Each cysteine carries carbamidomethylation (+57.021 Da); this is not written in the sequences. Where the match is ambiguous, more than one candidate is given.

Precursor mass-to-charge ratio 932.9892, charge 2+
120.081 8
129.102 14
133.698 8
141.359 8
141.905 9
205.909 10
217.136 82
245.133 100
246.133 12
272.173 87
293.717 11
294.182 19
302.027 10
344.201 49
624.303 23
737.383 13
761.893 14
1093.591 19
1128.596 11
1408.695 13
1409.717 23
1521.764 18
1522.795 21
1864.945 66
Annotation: 294.182 is y2 +FK, 624.303 is y5 +SQD, 737.383 is y6 +L, 1093.591 is y9 +DKL, 1408.695 is y12 +DEA, 1521.764 is y13 +L, 245.133 is b2 +ML, 344.201 is b3 +V, 1128.596 is b10, 129.102 is y1-H2O, 217.136 is a2, 120.081 is Imm-F
Possible peptides: {"MLVLDEADKLLSQDFK": 0.90}
Modifications: none | Formula: C83H137N19O27S | Monoisotopic mass: 1863.9652 Da | Matched intensity: 57% | Cleavages seen: 7 of 15 | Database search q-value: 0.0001 | Order not shown by the fragments: M1-L2, D5-A7, D8-L10, S12-D14, F15-K16

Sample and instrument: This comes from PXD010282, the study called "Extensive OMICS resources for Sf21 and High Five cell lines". Organisms in this study: Spodoptera frugiperda and Trichoplusia ni. Sample details: strain: High Five; material: cells; extract: tryptic peptides, high pH reversed-phase prefractionated; method: MaxQuant Andromeda peak list, HCD FTMS. Digestion was done with trypsin. The peak lists were processed by MaxQuant, which moves fragments of known charge to their 1+ m/z.